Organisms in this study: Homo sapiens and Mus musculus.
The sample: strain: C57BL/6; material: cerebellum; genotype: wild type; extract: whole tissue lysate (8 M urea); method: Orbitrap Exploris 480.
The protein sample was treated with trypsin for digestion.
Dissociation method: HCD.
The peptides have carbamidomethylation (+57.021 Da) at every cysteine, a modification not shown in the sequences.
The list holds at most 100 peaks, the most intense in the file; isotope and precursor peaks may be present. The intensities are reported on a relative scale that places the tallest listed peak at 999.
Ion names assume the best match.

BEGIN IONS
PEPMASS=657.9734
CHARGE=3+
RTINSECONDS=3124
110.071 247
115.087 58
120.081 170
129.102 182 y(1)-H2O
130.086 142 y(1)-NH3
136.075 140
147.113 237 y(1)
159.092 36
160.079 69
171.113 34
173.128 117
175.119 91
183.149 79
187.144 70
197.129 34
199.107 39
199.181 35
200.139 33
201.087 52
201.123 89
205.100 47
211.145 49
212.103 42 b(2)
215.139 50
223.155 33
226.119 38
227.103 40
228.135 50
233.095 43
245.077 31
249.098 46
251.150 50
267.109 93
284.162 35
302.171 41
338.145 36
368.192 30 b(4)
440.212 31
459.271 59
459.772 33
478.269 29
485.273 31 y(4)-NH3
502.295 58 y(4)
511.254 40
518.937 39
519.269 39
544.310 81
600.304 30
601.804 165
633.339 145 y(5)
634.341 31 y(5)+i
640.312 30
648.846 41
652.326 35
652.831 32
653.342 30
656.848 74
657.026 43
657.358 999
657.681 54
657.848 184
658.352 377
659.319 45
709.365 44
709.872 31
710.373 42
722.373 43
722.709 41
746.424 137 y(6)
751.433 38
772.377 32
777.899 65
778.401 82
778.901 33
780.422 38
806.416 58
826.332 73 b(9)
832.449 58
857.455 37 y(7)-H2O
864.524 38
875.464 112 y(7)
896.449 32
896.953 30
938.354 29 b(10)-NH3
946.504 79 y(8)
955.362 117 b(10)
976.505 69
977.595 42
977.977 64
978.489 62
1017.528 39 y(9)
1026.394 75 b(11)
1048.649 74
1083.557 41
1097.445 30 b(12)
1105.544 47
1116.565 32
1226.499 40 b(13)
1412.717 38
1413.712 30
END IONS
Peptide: NPGVGNGDDEAAELMQQVK
Conf.: very strong
Molecular formula: C80H130N24O32S; Theoretical neutral mass: 1970.9004 Da; Error: -1.0 ppm; Matched intensity: 22%; Bond coverage: 10 of 18; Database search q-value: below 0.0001; Protein match: Microtubule-associated protein RP/EB family member 1 (Mapre1, Q61166); Position in protein: 183-201; Residues whose order the peaks leave open: N1-P2, G3-V4, G5-D9, Q16-V18
Further peaks fit a co-eluting peptide: IPEGLFDPSNVK (2+, m/z 658.35): 211.145 b(2) | 544.310 y(5) | 657.358 b(6) | 976.505 y(9) | 1105.544 y(10)